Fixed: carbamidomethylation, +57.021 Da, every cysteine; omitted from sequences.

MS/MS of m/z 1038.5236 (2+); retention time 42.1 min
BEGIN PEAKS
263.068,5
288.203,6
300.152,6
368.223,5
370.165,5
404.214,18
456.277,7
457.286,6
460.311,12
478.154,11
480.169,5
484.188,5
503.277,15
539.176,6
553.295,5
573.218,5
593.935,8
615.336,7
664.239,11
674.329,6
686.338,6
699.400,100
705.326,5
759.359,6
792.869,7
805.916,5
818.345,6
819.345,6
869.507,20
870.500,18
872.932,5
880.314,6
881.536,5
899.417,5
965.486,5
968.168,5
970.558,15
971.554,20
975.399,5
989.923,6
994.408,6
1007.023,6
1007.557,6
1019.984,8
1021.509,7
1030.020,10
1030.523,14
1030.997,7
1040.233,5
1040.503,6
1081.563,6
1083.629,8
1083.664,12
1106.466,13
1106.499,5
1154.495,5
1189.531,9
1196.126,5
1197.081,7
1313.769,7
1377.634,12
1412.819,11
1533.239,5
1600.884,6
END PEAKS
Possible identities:
- M[+15.9949]DSQWTDLLTGIPVVQEK: almost certain, 99%
Modifications: oxidation on M1
Error: +3.9 ppm
Explained intensity: 48%
Protein match: Nesprin-1 (Syne1, Q6ZWR6)
Species: Mus musculus
Measured neutral mass: 2075.033 Da
Order not shown by the fragments: M1-D2, S3-Q4, T6-D7, G11-I12, P13-V14, Q16-K18
Marked peaks:
- 263.068: b2
- 404.214: y3
- 478.154: b4
- 503.277: y4
- 553.295: internal PVVQE
- 664.239: b5
- 699.400: y6
- 869.507: y8
- 880.314: b7
- 970.558: y9
- 975.399: b8-H2O
- 1030.020: prec-NH3 2+
- 1030.523: prec-NH3 2+ isotope
- 1083.629: y10
- 1106.466: b9
- 1189.531: b10-H2O
- 1377.634: b12
- 1412.819: y13

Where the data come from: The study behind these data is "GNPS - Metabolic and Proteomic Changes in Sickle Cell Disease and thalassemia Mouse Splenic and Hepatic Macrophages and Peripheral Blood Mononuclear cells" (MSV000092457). Sample: Mus musculus. Experimental condition: material: spleen macrophages; health: beta-thalassemia; genotype: Hbbth3/+ (heterozygous beta1/beta2 globin deletion). Digestion enzyme: trypsin. Data acquired on timsTOF Pro 2.